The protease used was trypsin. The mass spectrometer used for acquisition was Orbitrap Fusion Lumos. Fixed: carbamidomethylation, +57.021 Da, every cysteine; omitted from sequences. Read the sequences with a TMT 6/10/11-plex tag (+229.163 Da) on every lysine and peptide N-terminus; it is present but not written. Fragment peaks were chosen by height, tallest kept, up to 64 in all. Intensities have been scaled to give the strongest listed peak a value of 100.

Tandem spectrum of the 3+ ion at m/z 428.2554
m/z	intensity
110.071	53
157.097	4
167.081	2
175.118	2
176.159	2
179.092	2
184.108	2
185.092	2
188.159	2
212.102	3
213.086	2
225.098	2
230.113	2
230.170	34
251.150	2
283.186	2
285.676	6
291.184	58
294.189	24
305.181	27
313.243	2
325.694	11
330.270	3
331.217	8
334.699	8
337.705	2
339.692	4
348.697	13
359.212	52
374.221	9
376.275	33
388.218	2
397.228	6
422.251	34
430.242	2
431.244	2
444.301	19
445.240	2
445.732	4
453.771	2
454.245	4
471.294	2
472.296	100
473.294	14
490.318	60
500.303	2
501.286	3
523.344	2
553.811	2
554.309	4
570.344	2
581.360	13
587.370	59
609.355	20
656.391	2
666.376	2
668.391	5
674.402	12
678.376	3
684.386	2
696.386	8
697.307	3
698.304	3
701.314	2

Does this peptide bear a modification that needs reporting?
None to report.

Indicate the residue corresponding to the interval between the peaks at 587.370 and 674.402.
Gap of 87.032 observed, consistent with residue mass 87.032 for serine (S).

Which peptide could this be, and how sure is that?
ELHSPNK
Probability correct: 0.99

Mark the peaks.
y1 (376.275), y2 (490.318), y3 (587.370), y3^2 (294.189), y4 (674.402), y4^2 (337.705), b1 (359.212), b2 (472.296), b3 (609.355), b3^2 (305.181), b4 (696.386), b4^2 (348.697), b6^2 (454.245), y2-NH3 (473.294), y3-NH3 (570.344), y3-NH3^2 (285.676), y4-H2O (656.391), y6-H2O^2 (453.771), b4-H2O (678.376), b4-H2O^2 (339.692), b5-H2O^2 (388.218), b6-H2O^2 (445.240), b6-NH3^2 (445.732), a1 (331.217), a2 (444.301), a3 (581.360), a4 (668.391), parent-H2O^3 (422.251), int(SP-CO) (157.097), int(SP-H2O) (167.081), int(PN-CO) (184.108), int(SP) (185.092), int(PN) (212.102), int(HS) (225.098), int(LH) (251.150), Imm-H (110.071), whole tag (230.170)